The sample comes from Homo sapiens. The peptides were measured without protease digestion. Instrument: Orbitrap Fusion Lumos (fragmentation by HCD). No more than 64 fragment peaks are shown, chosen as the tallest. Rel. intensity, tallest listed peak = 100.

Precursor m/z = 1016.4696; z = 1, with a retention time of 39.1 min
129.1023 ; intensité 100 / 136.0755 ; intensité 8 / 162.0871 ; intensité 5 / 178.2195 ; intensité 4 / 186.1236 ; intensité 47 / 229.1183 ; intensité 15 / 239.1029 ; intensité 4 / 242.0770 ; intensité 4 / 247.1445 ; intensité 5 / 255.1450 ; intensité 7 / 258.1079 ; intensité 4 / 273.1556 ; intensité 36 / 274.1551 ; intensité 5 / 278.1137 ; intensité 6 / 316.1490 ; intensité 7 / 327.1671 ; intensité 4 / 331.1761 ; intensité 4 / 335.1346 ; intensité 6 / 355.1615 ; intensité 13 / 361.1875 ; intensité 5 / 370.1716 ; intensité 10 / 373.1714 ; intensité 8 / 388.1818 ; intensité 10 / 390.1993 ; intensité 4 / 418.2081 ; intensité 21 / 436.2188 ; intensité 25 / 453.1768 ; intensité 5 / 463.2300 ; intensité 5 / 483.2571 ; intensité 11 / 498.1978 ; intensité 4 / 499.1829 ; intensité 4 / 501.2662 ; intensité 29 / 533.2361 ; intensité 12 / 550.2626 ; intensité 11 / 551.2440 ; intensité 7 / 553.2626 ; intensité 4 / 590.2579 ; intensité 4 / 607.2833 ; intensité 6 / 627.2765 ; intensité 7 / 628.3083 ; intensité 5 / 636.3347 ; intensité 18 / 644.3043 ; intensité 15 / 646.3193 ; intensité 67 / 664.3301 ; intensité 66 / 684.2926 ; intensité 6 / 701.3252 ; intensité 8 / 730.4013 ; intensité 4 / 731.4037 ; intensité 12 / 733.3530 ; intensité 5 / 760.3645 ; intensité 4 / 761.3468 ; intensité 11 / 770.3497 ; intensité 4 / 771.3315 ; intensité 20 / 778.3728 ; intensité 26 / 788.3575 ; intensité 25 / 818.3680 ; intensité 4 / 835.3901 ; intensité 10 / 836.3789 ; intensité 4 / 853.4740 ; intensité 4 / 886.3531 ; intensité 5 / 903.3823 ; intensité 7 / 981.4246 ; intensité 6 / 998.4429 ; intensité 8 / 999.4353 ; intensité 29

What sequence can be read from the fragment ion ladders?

Precursor m/z 1016.4696 at 1+ works out to 1015.462 Da neutral mass.

The y series goes from the C-terminus, and its starting value is water plus a proton (19.018):
y2 239.1029: +220.0851 = a gap that could be G + Y
y ion 644.3043: +405.2014 = a stretch that the mass alone does not identify
y ion 701.3252: +57.0209 = G
y ion 788.3575: +87.0323 = S
y ion 903.3823: +115.0248 = D
Taking the last y ion from MH+ leaves 113.09 = L/I

b series read N-terminus first; origin at a proton (1.007):
b2 229.1183: +228.1110 = a gap that could be D + L/I, or E + V, or M + P
b3 316.1490: +87.0307 = S
b4 373.1714: +57.0224 = G
b5 501.2662: +128.0948 = K
b6 664.3301: +163.0639 = Y
b7 778.3728: +114.0427 = N
b8 835.3901: +57.0173 = G
From the last b ion up to MH+ less water: 163.07 = Y

matched_peptide = LDSGKYNGY; calculated_mass = 1015.461 Da. Caveat: nothing in these steps tells L from I.

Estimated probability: 0.99
Assigned peaks: b6-H2O 646.3193, b6 664.3301, int. GK 186.1236, int. SGK 273.1556, precursor-NH3 999.4353, b5 501.2662, b7 778.3728, y7 788.3575, int. SGKY 436.2188, y7-NH3 771.3315, a6 636.3347, y5 644.3043, b2 229.1183, b4-H2O 355.1615, b7-NH3 761.3468, b5-H2O 483.2571, b8 835.3901, int. DSGK 388.1818, b4 373.1714, y6 701.3252, imm Y 136.0755, int. SGK-H2O 255.1450, b3 316.1490, y5-NH3 627.2765, y8 903.3823, y3-H2O 335.1346, int. YN 278.1137, y6-NH3 684.2926, y8-NH3 886.3531, int. GKYN 463.2300, b8-NH3 818.3680, y4-H2O 498.1978, b7-H2O 760.3645, y2 239.1029, y7-H2O 770.3497, y4-NH3 499.1829